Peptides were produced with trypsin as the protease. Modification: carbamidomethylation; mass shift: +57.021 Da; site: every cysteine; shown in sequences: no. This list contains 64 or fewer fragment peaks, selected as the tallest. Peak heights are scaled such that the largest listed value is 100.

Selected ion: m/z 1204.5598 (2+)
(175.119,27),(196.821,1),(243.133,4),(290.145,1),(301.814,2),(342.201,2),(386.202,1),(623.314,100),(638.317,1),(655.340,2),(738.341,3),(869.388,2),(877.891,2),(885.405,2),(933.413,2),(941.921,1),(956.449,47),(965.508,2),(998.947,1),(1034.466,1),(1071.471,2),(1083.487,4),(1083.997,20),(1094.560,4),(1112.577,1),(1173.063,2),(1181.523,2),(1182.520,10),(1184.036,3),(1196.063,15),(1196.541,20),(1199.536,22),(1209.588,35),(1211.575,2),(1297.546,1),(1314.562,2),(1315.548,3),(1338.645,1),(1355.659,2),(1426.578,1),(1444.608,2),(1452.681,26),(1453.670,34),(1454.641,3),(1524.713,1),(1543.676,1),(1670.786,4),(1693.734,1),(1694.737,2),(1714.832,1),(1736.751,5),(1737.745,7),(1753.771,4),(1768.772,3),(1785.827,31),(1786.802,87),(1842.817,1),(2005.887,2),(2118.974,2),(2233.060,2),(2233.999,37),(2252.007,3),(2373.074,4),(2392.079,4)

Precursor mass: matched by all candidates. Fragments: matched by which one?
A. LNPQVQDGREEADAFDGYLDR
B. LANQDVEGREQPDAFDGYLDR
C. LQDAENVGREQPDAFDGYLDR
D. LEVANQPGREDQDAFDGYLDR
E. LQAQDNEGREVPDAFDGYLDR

Answer: D
b and y ions matched: 14 for A, 14 for B, 15 for C, 24 for D and 15 for E.

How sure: very high, 99%
Marked peaks: 623.314 y5, 956.449 y8, 2233.999 b20, 1209.588 b11, 1785.827 b16, 175.119 y1, 1452.681 b13, 1199.536 y10, 1196.063 prec-NH3++, 1182.520 y10-NH3, 1737.745 y15-NH3 isotope, 1736.751 y15-NH3, 1753.771 y15, 1094.560 b10, 1083.487 y19++, 1670.786 b15, 243.133 b2, 738.341 y6, 1768.772 b16-NH3, 965.508 b9, 1314.562 y11, 655.340 b6, 342.201 b3, 2005.887 b18, 2118.974 b19, 1071.471 y9, 885.405 y7, 1181.523 y10-H2O, 1842.817 b17, 290.145 y2, 386.202 y3-NH3, 1297.546 y11-NH3, 638.317 b6-NH3, 1426.578 y12-NH3